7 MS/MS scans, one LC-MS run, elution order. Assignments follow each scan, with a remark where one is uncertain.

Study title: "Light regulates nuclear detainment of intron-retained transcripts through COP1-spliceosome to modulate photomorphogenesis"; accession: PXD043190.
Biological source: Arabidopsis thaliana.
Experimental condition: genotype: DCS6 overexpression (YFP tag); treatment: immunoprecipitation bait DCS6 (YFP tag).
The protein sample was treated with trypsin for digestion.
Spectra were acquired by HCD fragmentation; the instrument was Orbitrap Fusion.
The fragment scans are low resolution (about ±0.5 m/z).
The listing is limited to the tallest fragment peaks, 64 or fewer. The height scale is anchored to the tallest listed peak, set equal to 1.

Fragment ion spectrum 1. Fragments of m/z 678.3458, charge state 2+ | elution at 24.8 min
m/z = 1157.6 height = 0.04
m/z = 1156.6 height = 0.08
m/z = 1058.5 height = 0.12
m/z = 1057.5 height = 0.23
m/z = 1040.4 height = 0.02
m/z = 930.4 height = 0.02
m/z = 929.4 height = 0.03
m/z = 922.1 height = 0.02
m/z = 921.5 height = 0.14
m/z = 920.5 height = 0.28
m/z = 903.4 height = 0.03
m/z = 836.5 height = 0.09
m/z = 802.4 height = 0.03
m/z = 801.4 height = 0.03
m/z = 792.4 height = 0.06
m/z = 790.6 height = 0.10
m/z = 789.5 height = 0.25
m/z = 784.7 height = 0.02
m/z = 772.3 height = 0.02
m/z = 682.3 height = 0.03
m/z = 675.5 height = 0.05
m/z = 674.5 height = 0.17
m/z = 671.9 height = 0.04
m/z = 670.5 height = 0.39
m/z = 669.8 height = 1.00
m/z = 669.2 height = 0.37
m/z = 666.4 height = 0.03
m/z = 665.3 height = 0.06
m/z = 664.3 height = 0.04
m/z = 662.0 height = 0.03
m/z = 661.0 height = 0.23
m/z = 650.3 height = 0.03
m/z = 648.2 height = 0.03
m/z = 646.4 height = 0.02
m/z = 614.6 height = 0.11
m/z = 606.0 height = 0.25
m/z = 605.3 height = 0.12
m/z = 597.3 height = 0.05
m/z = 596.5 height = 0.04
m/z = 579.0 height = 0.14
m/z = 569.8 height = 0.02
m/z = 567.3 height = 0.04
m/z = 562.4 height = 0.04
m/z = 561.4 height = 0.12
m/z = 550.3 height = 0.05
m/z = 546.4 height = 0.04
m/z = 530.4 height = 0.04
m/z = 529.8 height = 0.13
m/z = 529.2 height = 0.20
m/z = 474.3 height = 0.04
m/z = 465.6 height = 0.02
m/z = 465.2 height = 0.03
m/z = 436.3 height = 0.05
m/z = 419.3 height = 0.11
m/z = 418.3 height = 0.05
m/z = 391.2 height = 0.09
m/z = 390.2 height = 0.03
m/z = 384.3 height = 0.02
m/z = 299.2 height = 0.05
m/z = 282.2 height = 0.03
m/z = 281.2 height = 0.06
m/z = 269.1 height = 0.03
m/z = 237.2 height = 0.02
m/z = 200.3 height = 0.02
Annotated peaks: y4 at 474.3; y5 +S at 561.4; y6 +I at 674.5; y7 +D at 789.5; y8 +M at 920.5; y9 +H at 1057.5; y9++ at 529.2; y10 +V at 1156.6; y10++ at 579.0; y11++ +A at 614.6; b2 +QA at 200.3; b3 +V at 299.2; b4 +H at 436.3; b5 +M at 567.3; b6 +D at 682.3; y8-NH3 at 903.4; b3-H2O at 281.2; b4-H2O at 418.3; b4-NH3 at 419.3; b5-NH3 at 550.3; b6-H2O at 664.3; b6-NH3 at 665.3; b11++ or y11-H2O++ at 605.3; precursor-H2O++ at 669.8; y5 13C at 562.4; b6-NH3 13C at 666.4; y6 13C at 675.5; y7 13C at 790.6; y9 13C at 1058.5; y10 13C at 1157.6
First choice: QAVHMDISGNRK [99%]

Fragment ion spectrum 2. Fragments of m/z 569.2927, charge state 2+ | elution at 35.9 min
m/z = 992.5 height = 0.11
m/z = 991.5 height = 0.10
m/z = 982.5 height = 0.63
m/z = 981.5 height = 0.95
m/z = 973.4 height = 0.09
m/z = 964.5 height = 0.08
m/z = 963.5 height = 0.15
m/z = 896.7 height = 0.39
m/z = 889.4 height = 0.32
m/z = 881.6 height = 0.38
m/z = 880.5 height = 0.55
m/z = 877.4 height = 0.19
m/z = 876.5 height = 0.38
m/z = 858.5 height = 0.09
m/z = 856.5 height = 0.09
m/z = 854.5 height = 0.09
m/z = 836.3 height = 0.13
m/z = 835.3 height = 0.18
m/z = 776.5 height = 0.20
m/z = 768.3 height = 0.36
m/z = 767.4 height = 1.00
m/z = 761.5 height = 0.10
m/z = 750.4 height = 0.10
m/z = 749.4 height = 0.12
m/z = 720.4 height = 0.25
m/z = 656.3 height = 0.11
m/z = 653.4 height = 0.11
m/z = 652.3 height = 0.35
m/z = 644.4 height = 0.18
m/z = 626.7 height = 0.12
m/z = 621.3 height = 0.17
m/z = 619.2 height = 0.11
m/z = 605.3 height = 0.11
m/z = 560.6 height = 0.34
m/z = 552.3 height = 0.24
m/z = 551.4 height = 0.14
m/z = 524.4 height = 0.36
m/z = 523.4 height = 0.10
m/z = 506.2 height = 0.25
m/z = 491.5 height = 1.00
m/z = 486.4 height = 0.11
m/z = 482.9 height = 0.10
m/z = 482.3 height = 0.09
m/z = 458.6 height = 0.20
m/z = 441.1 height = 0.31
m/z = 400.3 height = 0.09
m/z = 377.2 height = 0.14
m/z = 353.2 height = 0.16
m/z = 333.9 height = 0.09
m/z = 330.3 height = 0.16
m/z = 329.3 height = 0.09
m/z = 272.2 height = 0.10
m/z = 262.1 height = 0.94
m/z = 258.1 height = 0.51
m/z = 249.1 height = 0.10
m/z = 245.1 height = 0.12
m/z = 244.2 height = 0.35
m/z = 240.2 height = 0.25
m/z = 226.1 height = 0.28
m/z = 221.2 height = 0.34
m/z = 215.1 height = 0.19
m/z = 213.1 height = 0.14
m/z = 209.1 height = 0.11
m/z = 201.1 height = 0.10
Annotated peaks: y2 +DK at 262.1; y3 +D at 377.2; y4 +F at 524.4; y5 +K at 652.3; y6 +D at 767.4; y7 +L at 880.5; y8 +T at 981.5; y8++ at 491.5; b3 +GVT at 258.1; b5 +LD at 486.4; b7 +KF at 761.5; b8 +D at 876.5; b9 +D at 991.5; y4-H2O at 506.2; y6-H2O at 749.4; b3-H2O at 240.2; b4-H2O at 353.2; b8-H2O at 858.5; b9-H2O at 973.4; y8-H2O or a9 at 963.5; precursor-H2O++ at 560.6; y5 13C at 653.4; y6 13C at 768.3; b8 13C at 877.4; y7 13C at 881.6; y8 13C at 982.5
First choice: GVTLDKFDDK [99%]

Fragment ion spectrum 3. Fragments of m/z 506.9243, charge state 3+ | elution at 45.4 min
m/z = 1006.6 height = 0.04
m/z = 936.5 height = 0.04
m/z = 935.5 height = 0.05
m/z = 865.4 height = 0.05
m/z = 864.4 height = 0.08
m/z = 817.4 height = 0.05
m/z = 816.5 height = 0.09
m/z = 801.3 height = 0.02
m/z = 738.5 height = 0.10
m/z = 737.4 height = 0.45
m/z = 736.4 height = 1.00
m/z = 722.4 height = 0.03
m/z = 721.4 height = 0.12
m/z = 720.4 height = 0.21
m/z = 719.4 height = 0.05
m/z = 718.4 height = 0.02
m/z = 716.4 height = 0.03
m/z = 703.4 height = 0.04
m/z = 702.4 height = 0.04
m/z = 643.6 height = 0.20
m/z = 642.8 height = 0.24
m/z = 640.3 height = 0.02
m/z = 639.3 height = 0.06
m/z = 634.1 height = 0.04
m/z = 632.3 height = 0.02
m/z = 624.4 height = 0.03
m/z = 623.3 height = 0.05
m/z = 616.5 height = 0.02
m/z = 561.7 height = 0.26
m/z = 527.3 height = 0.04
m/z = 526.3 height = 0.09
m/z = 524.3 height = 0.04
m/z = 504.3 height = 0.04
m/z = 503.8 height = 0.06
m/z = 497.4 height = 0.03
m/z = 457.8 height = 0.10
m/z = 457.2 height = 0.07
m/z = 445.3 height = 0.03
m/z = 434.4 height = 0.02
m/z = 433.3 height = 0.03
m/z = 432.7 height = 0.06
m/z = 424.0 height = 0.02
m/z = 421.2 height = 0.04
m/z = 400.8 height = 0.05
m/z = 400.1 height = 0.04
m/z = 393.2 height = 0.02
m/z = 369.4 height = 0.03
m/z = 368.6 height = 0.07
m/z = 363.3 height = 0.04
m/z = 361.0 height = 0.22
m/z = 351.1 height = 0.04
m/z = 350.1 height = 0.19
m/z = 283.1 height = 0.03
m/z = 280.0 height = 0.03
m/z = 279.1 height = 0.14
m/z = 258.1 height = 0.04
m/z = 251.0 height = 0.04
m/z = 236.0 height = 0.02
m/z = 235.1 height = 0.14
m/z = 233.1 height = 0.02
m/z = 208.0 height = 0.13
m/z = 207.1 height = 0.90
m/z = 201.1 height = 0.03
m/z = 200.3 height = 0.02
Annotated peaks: y3 +TSR at 363.3; y4 +Y at 526.3; y5 +I at 639.3; y6 +P at 736.4; y7 +K at 864.4; y7++ at 432.7; y8 +A at 935.5; y9 +A at 1006.6; y9++ at 503.8; y10++ +D at 561.7; y11++ +Y at 642.8; y12++ +F at 716.4; b2 +SF at 235.1; a2 at 207.1; y4 13C at 527.3; y5 13C at 640.3; y6 13C at 737.4; y7 13C at 865.4; y8 13C at 936.5
First choice: SFYDAAKPIYTSR [99%]

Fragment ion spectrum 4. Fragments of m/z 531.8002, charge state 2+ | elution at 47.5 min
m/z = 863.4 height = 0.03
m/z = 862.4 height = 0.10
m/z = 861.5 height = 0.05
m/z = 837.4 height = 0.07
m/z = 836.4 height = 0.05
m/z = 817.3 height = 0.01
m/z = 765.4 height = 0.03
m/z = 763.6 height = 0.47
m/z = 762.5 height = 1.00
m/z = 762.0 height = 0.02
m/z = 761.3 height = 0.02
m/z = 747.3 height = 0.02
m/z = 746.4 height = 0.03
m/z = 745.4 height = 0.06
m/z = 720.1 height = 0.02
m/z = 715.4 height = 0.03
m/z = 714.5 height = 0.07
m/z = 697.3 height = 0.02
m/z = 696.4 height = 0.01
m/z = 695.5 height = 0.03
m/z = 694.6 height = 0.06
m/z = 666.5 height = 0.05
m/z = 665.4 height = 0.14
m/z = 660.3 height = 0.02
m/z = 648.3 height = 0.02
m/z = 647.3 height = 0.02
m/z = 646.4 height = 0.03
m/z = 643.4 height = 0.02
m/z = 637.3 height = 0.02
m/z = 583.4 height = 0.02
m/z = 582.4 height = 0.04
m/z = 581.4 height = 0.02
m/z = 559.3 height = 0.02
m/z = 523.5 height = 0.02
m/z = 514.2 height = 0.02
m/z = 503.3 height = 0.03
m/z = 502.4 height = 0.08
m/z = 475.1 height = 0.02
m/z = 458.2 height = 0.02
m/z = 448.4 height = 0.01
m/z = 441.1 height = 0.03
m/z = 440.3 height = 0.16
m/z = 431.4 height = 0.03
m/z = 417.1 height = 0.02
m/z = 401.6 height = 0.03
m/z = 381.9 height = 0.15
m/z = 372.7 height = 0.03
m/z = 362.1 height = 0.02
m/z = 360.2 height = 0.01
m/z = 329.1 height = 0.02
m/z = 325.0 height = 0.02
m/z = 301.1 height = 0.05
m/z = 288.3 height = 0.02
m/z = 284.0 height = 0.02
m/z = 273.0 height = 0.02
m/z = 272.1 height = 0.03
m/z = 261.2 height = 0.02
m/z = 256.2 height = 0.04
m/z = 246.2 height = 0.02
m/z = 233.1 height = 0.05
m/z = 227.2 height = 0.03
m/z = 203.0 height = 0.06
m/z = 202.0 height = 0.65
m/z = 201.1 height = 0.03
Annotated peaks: y2 +IR at 288.3; y4 +TI at 502.4; y5 +Y at 665.4; y6 +P at 762.5; y6++ at 381.9; y7 +V at 861.5; b2 +SN at 202.0; b3 +V at 301.1; y4 13C at 503.3; y5 13C at 666.5; y6 13C at 763.6
First choice: SNVPYTIIR [99%]

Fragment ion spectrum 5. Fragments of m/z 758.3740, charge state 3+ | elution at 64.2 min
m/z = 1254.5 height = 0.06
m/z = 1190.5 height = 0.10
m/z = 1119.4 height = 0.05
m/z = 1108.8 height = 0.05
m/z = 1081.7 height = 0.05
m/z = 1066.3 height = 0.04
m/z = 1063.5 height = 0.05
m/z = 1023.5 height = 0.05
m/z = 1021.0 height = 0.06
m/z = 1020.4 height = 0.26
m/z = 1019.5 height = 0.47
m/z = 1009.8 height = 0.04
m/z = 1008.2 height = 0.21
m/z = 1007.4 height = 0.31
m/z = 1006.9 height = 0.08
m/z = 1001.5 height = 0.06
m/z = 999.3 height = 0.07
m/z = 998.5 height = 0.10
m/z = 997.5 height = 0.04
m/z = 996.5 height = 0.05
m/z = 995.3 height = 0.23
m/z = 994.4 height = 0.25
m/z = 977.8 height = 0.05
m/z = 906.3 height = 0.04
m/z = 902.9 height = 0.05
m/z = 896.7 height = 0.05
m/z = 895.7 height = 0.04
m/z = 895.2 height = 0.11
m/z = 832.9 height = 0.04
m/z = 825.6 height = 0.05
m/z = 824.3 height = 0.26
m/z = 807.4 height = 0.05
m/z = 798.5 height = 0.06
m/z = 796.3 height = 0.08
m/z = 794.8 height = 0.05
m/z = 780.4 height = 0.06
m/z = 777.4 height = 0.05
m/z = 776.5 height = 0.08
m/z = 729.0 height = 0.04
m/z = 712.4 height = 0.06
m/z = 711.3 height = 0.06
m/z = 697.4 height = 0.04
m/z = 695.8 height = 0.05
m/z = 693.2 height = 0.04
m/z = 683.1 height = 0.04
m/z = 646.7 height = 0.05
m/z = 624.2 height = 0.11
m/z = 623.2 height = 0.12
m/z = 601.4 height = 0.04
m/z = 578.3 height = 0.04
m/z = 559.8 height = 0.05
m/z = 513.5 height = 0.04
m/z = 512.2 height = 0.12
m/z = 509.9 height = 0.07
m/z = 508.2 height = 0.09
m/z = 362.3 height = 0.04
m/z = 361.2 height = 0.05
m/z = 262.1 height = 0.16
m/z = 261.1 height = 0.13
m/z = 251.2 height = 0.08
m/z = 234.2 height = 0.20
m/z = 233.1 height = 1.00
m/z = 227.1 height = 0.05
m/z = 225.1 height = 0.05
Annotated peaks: y2 +DK at 262.1; y3 +V at 361.2; y4 +F at 508.2; y5 +D at 623.2; y9 at 1019.5; y10++ +V at 559.8; y18++ at 1007.4; y19++ +I at 1063.5; b2 +FI at 261.1; b10++ at 578.3; b11 +V at 1254.5; y9-H2O at 1001.5; a2 at 233.1; y9 13C at 1020.4
First choice: FINSEN[Deamidated]QHLAVPEAVDFVDK [40%]; FIN[Deamidated]SENQHLAVPEAVDFVDK [35%]; FINSENQ[Deamidated]HLAVPEAVDFVDK [15%]
Too few site-determining ions to place the modification firmly.

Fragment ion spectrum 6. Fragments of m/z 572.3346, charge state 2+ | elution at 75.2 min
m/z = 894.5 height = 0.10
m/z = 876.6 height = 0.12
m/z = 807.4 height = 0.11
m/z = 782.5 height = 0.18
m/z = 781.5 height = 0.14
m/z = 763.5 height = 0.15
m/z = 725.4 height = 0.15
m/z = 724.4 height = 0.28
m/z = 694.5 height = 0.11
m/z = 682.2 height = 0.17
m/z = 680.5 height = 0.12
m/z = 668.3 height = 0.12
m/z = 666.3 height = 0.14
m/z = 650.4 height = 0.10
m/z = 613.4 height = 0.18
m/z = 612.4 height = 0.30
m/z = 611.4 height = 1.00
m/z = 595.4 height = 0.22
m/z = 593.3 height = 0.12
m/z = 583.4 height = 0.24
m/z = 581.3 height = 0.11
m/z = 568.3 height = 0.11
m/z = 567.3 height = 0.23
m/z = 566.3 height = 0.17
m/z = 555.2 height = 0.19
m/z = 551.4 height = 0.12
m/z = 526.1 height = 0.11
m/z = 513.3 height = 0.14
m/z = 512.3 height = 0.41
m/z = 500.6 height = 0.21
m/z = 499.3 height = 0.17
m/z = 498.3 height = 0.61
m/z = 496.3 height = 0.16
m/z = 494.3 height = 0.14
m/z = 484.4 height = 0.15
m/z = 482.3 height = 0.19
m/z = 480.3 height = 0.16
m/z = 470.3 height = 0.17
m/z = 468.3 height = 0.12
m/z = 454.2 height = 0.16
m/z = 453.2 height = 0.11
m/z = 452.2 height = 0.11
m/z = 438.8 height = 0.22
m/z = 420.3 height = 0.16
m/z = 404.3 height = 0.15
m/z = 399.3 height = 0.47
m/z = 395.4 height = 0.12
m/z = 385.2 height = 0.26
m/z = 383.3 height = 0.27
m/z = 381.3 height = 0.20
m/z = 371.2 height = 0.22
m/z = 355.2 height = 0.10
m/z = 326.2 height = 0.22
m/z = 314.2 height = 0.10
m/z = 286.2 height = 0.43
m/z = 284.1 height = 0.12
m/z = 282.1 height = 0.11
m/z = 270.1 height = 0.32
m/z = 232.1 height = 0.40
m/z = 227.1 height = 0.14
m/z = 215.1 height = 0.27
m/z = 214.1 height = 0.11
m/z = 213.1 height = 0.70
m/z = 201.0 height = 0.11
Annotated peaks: y2 +VN at 232.1; y4 +TS at 420.3; b2 +LV at 213.1; b3 +L at 326.2; b4 +G at 383.3; b5 +D at 498.3; b6 +I at 611.4; b7 +I at 724.4; b5-H2O at 480.3; b6-H2O at 593.3; b9-H2O at 894.5; b5 13C at 499.3; b6 13C at 612.4; b7 13C at 725.4
First choice: LVLGDIITSVN [99%]

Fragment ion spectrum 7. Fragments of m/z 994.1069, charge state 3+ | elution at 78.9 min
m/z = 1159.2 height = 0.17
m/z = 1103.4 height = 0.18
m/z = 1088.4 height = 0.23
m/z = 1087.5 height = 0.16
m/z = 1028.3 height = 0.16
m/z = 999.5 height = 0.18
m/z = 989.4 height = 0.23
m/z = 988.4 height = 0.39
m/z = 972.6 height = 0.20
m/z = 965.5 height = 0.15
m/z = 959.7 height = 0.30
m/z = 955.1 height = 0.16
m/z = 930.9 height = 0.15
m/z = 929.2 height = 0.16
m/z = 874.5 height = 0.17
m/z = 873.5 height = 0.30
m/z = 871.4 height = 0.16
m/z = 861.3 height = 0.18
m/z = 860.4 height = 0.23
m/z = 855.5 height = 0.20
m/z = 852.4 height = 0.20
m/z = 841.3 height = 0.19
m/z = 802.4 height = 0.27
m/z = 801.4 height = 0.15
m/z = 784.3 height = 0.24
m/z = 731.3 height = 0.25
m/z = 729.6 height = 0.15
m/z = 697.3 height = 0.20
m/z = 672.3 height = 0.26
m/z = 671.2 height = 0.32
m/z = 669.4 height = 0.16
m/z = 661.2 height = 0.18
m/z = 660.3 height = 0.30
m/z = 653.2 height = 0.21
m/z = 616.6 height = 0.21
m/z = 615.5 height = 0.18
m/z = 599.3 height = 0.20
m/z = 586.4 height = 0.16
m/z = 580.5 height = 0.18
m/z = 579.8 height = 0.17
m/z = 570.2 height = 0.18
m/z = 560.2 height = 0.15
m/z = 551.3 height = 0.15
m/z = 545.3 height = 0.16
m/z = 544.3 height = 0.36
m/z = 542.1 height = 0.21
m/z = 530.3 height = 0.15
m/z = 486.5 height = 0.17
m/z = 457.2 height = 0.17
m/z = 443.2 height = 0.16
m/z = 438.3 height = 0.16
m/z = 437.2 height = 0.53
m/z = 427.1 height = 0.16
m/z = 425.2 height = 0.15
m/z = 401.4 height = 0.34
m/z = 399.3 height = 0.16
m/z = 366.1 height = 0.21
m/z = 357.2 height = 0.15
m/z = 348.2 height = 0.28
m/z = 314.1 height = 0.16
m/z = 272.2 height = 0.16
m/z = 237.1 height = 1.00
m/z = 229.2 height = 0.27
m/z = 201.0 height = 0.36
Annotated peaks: y2 +AM[Oxidation] at 237.1; y3 +E at 366.1; y4 +A at 437.2; y8 at 852.4; y9 +I at 965.5; b2 +EV at 229.2; b5 +EDS at 560.2; b7 +EL at 802.4; b8 +A at 873.5; b10 +DV at 1087.5; b10++ at 544.3; y3-H2O at 348.2; b6-H2O at 671.2; b20-H2O++ at 999.5; a2 at 201.0; y4 13C at 438.3; b8 13C at 874.5
First choice: EVEDSELADVAAVSAGNNDEIGNMIAEAM[Oxidation] [90%]